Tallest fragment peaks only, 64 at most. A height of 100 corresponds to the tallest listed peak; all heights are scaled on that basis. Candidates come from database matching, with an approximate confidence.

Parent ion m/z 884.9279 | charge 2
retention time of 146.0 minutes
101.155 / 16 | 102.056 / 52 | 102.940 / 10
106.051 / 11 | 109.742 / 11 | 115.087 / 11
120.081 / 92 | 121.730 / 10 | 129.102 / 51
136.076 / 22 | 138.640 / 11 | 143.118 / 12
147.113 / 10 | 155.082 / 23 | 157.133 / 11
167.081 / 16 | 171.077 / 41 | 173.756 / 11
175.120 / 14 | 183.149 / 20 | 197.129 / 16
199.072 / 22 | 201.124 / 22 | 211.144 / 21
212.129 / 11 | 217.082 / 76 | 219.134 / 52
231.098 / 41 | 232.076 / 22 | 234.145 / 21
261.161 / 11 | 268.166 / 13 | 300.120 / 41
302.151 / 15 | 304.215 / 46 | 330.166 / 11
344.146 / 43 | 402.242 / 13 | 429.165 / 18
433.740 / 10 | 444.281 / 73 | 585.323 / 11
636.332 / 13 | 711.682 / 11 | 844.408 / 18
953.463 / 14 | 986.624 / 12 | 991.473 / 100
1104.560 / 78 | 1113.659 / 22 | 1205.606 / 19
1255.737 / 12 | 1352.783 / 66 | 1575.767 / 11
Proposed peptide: KIDLDSDGFLTESELS (prob. 0.90)
Chemical formula: C76H121N17O31; Precursor error: -0.1 ppm; Explained intensity: 35%; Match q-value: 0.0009; Protein's organism: Homo sapiens; Stretches of unproven order: K1-D5, S6-G8, E12-E14
Marked peaks:
| m/z | ion |
|---|---|
| 991.473 | b9 |
| 120.081 | imm(F) |
| 1104.560 | b10 |
| 102.056 | imm(E) |
| 219.134 | y2 |
| 344.146 | internal-DLD |
| 201.124 | y2-H2O |
| 1205.606 | b11 |
| 844.408 | b8 |
| 330.166 | y3-H2O |
| 585.323 | b5 |
| 106.051 | y1 |

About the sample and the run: Species of origin: Homo sapiens. Conditions of this sample: material: brain microvessels; extract: tryptic peptides (FASP). Digestion of the proteins employed trypsin. Instrument used: Q Exactive HF. Fragmentation used: HCD.